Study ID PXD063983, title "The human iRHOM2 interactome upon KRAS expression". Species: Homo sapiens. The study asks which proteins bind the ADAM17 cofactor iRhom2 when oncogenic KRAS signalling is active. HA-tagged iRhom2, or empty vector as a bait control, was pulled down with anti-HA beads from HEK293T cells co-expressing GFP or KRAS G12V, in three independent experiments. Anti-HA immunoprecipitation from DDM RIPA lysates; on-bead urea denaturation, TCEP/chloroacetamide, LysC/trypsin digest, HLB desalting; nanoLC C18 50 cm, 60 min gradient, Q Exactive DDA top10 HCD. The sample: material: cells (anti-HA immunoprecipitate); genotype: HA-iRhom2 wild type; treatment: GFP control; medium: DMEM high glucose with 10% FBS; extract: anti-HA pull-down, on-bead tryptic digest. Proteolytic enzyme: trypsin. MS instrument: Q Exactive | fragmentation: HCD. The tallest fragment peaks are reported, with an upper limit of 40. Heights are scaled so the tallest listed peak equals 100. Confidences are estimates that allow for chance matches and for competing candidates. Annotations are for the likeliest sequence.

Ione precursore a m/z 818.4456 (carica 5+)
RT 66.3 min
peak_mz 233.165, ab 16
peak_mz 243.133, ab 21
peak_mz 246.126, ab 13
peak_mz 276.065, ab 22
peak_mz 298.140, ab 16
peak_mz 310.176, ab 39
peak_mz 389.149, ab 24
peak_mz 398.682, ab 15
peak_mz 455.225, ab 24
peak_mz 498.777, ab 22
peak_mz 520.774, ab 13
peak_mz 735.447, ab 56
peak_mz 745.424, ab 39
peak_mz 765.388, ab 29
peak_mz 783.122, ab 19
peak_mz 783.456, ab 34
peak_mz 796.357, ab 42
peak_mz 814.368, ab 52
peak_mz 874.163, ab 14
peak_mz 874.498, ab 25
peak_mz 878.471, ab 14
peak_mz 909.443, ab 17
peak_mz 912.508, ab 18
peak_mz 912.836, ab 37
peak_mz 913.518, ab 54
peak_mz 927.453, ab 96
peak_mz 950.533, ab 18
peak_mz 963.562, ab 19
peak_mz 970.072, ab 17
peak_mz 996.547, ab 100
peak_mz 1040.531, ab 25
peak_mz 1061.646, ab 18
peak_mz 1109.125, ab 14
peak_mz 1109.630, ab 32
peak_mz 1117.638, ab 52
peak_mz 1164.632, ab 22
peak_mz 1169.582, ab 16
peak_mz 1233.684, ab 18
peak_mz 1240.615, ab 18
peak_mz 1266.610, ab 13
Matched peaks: 310.18 = y2 +YK, 735.45 = y12++, 970.07 = y16++, 1117.64 = y19++ +PPT, 745.42 = y19+++, 783.12 = y20+++ +L, 874.16 = y22+++ +C[Carbamidomethyl]I, 912.51 = y23+++ +D, 814.37 = b9, 927.45 = b10 +L, 1040.53 = b11 +L, 520.77 = b11++, 1169.58 = b12 +E, 1240.62 = b13 +A, 1109.13 = y19-NH3++, 796.36 = b9-H2O, 398.68 = b9-H2O++, 909.44 = b10-H2O, 455.23 = b10-H2O++, 243.13 = LE internal, 276.07 = DC[Carbamidomethyl] internal, 389.15 = LDC[Carbamidomethyl] internal, 783.46 = y20+++ isotope, 874.50 = y22+++ isotope, 912.84 = y23+++ isotope, 1109.63 = y19-NH3++ isotope
Peptide candidates:
1) KD[Dehydrated]GNASGTTLLEALDC[Carbamidomethyl]ILPPTRPTDKPLRLPLQDVYK, probability 0.20
2) KDGNASGTT[Dehydrated]LLEALDC[Carbamidomethyl]ILPPTRPTDKPLRLPLQDVYK, probability 0.05
3) KDGNASGT[Dehydrated]TLLEALDC[Carbamidomethyl]ILPPTRPTDKPLRLPLQDVYK, probability 0.05
4) KDGNAS[Dehydrated]GTTLLEALDC[Carbamidomethyl]ILPPTRPTDKPLRLPLQDVYK, probability 0.05
Measured neutral mass: 4087.192 Da